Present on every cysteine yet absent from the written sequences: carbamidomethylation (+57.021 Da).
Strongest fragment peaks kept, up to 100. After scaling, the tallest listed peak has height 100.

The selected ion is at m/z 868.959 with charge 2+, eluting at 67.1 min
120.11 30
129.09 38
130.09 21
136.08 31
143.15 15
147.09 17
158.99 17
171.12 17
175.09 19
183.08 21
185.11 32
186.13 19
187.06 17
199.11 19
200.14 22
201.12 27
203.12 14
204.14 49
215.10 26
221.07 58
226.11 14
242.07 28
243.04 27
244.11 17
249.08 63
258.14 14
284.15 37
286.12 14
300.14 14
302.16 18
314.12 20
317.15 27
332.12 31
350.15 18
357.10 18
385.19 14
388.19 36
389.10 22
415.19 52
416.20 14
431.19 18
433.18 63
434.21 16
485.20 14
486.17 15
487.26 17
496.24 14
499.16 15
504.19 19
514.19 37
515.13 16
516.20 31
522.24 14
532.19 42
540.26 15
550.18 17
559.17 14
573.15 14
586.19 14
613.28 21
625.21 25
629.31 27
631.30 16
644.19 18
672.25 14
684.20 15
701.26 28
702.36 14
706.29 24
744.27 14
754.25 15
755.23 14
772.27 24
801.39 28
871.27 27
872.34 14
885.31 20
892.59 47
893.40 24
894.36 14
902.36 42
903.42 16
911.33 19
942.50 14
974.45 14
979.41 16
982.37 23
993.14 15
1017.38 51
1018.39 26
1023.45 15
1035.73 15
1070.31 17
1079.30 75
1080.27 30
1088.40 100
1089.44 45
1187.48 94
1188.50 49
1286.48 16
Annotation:
y1 +K: 147.09
y2 +G: 204.14
y3 +I: 317.15
y4 +A: 388.19
y5 +Q: 516.20
y6 +I: 629.31
y7 +D: 744.27
y8 +G: 801.39
y9 +T: 902.36
y10 +D: 1017.38
y11 +A: 1088.40
y12 +V: 1187.48
y13 +V: 1286.48
b2 +TF: 249.08
b3 +T: 350.15
b5 +TV: 550.18
y1-H2O: 129.09
y3-NH3: 300.14
y5-NH3: 499.16
b3-H2O: 332.12
b4-H2O: 433.18
b5-H2O: 532.19
b6-H2O: 631.30
a2: 221.07
a5: 522.24
F immonium: 120.11
b4-H2O 13C: 434.21
y9 13C: 903.42
y10 13C: 1018.39
y11 13C: 1089.44
y12 13C: 1188.50
Candidate: TFTTVVADTGDIQAIGK
Confidence: confident
PTMs: none
Intensity explained: 43%
Source protein: Transaldolase (A0A913XTA4)
Order not shown by the fragments: T1-F2

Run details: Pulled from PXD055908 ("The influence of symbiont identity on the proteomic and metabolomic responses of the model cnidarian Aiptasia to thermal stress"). Species: Exaiptasia diaphana. Experimental condition: material: host tissue fraction (symbionts removed). The peptides result from digestion with trypsin. Fragmentation was carried out by HCD, with Orbitrap Fusion Lumos as the instrument. MS2 resolution: low (0.5 m/z tolerance).